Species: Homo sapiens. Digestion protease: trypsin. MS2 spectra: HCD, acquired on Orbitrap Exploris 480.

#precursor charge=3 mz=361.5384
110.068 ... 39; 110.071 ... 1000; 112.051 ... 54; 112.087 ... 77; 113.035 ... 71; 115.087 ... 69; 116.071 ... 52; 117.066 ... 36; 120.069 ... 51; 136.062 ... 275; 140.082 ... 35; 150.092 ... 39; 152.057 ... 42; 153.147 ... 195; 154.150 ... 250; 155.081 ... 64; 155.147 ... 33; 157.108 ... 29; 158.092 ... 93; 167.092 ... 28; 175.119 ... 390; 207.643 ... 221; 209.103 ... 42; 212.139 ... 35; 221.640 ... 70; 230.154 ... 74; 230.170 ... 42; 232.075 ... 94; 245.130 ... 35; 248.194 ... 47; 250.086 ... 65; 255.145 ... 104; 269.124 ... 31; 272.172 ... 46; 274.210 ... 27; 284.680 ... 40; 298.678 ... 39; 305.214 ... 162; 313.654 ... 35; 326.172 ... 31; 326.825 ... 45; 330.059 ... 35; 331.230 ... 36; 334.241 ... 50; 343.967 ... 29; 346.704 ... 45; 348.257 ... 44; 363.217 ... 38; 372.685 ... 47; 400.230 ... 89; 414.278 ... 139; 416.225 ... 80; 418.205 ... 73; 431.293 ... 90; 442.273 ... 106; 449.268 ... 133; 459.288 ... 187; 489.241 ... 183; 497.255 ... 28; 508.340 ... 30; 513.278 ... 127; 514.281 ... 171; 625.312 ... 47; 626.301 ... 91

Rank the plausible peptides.
[TMTpro]-HQPGSPR, 0.95

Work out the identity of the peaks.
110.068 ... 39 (none); 110.071 ... 1000 (Imm-H); 112.051 ... 54 (none); 112.087 ... 77 (Imm-R-NH3); 113.035 ... 71 (none); 115.087 ... 69 (none); 116.071 ... 52 (none); 117.066 ... 36 (none); 120.069 ... 51 (none); 136.062 ... 275 (none); 140.082 ... 35 (none); 150.092 ... 39 (none); 152.057 ... 42 (none); 153.147 ... 195 (none); 154.150 ... 250 (none); 155.081 ... 64 (none); 155.147 ... 33 (none); 157.108 ... 29 (y1-H2O); 158.092 ... 93 (y1-NH3); 167.092 ... 28 (none); 175.119 ... 390 (y1); 207.643 ... 221 (none); 209.103 ... 42 (none); 212.139 ... 35 (none); 221.640 ... 70 (b1++); 230.154 ... 74 (none); 230.170 ... 42 (none); 232.075 ... 94 (none); 245.130 ... 35 (none); 248.194 ... 47 (none); 250.086 ... 65 (none); 255.145 ... 104 (y2-NH3); 269.124 ... 31 (none); 272.172 ... 46 (y2); 274.210 ... 27 (none); 284.680 ... 40 (none); 298.678 ... 39 (none); 305.214 ... 162 (cleaved tag); 313.654 ... 35 (none); 326.172 ... 31 (none); 326.825 ... 45 (none); 330.059 ... 35 (none); 331.230 ... 36 (none); 334.241 ... 50 (none); 343.967 ... 29 (none); 346.704 ... 45 (none); 348.257 ... 44 (none); 363.217 ... 38 (none); 372.685 ... 47 (none); 400.230 ... 89 (none); 414.278 ... 139 (a1); 416.225 ... 80 (y4); 418.205 ... 73 (none); 431.293 ... 90 (none); 442.273 ... 106 (b1); 449.268 ... 133 (none); 459.288 ... 187 (none); 489.241 ... 183 (none); 497.255 ... 28 (none); 508.340 ... 30 (none); 513.278 ... 127 (y5); 514.281 ... 171 (none); 625.312 ... 47 (none); 626.301 ... 91 (none)

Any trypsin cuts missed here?
No missed cleavages.

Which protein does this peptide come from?
Protein YIPF1 (YIPF1, Q9Y548), residues 39 to 45.